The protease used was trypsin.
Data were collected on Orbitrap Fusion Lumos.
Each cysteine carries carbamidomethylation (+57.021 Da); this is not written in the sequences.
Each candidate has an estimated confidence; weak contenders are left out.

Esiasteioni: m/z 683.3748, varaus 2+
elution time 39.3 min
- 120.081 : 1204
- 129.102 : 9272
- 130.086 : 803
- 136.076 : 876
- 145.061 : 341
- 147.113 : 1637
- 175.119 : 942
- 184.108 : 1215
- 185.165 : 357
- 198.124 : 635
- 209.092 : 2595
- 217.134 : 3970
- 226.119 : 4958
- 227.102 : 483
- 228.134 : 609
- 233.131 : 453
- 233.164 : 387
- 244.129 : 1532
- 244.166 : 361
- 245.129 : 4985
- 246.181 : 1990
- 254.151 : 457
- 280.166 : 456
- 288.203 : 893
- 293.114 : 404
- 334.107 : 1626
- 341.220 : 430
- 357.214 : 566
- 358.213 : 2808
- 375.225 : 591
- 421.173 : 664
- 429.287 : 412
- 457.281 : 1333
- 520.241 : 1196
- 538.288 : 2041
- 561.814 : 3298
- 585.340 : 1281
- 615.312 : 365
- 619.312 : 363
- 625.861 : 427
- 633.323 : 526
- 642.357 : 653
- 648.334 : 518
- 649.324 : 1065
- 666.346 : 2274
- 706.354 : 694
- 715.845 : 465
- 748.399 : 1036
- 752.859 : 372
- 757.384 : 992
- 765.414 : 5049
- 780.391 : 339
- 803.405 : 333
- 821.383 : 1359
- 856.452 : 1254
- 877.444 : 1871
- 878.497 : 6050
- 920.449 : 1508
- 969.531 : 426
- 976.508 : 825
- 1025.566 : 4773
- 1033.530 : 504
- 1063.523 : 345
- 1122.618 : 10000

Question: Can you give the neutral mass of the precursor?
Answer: Multiplying (m/z − 1.00728) by 2 gives a neutral mass of 1364.735 Da.

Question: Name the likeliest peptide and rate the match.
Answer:
1) DKPFIVQYEVK (confidence 0.99)

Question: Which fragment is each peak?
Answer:
120.08: immonium F
129.10: y1-H2O+
130.09: y1-NH3+
136.08: immonium Y
147.11: y1+
217.13: int PF-CO
226.12: b2-H2O+
227.10: b2-NH3+
228.13: int VQ
244.13: b2+
245.13: int PF
246.18: y2+
293.11: int YE
341.22: int IVQ
357.21: y3-H2O+
358.21: int PFI
375.23: y3+
421.17: int QYE
457.28: int PFIV
520.24: int VQYE
538.29: y4+
561.81: y9++
585.34: int PFIVQ
625.86: y10++
648.33: y5-H2O+
649.32: y5-NH3+
666.35: y5+
748.40: int PFIVQY
765.41: y6+
878.50: y7+
1025.57: y8+
1122.62: y9+